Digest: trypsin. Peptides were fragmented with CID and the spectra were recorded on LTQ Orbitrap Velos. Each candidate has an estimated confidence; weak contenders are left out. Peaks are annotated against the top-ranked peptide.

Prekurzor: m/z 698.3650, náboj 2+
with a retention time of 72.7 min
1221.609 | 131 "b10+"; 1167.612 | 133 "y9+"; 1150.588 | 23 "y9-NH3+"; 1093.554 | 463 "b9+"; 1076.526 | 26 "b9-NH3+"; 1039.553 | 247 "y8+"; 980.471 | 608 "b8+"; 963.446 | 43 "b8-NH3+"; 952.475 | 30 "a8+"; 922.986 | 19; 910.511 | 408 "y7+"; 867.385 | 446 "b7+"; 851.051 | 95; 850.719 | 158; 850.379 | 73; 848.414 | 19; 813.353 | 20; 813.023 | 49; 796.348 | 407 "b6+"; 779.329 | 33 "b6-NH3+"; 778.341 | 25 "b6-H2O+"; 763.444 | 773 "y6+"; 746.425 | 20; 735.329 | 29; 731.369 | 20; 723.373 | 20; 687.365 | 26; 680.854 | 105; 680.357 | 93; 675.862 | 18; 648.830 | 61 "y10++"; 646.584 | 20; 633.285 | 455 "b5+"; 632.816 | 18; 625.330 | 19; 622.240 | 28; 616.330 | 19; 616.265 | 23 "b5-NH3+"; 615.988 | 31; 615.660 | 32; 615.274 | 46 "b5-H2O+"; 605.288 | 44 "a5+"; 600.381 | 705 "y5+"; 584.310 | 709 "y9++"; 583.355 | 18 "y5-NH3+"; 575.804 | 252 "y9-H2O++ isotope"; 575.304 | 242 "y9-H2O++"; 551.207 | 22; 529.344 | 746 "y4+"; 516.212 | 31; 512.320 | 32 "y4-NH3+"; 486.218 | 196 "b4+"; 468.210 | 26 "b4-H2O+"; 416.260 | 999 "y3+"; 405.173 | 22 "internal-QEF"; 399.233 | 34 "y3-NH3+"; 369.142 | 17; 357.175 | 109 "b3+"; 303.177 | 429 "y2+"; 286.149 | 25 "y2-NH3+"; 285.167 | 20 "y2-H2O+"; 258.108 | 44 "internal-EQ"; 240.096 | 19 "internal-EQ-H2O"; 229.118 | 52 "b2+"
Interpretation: VEQEFYALIQR
Match confidence: 99%
Modified residues: none
Formula: C64H98N16O19
Mass error: -2.8 ppm
Intensity explained: 90%
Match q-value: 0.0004
Precursor neutral mass: 1394.715 Da
Stretches of unproven order: none